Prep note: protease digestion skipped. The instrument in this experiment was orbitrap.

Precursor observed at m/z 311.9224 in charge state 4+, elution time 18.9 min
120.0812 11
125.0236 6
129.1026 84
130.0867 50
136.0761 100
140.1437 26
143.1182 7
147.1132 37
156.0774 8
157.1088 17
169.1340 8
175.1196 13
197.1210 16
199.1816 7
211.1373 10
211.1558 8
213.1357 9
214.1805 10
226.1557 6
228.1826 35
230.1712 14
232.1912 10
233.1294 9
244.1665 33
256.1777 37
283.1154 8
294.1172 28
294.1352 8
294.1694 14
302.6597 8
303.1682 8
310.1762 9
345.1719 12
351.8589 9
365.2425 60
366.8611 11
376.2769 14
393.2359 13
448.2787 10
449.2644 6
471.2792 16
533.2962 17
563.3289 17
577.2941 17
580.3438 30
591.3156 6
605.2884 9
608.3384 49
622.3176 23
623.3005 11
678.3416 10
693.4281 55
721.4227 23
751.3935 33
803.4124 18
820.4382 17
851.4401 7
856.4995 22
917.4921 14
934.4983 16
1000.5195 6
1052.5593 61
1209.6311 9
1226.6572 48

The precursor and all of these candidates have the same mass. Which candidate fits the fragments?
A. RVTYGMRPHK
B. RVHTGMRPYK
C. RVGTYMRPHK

RVHTGMRPYK, choice B.

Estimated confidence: secure, 99%
Annotation: imm Y = 136.0761, y1-18 = 129.1026, a3 = 365.2425, y1-17 = 130.0867, b2 = 256.1777, y1 = 147.1132, a2 = 228.1826, y6 = 751.3935, y4 = 563.3289, b5-18 = 533.2962, b7-18 = 820.4382, b3^2 = 197.1210, b8-18 = 917.4921, b3 = 393.2359, GMR internal = 345.1719, b9^3 = 366.8611, y2 = 310.1762